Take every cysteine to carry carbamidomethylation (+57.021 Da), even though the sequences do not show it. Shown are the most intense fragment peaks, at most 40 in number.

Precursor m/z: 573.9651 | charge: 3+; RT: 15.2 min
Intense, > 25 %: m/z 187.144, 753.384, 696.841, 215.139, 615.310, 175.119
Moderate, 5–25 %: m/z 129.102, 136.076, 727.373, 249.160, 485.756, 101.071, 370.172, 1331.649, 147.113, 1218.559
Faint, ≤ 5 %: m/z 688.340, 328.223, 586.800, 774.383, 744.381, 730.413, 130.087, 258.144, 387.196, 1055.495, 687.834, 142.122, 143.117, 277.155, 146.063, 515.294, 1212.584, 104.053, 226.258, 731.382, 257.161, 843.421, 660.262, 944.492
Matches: {"TIIYGDSSRPSGVPDR": 0.90}
Mods: none
Elemental formula: C73H118N22O26
Matched intensity: 46%
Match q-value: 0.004
Measured neutral mass: 1718.873 Da
Assignments:
y1: 175.12
y3: 387.20
y7: 727.37
y9(2+): 485.76
b2: 215.14
b3: 328.22
y3-NH3: 370.17
a2: 187.14
internal IY-CO: 249.16
internal IY: 277.16
imm(Y): 136.08

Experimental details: Enzyme used for proteolysis: trypsin. MS instrument: Orbitrap Exploris 480.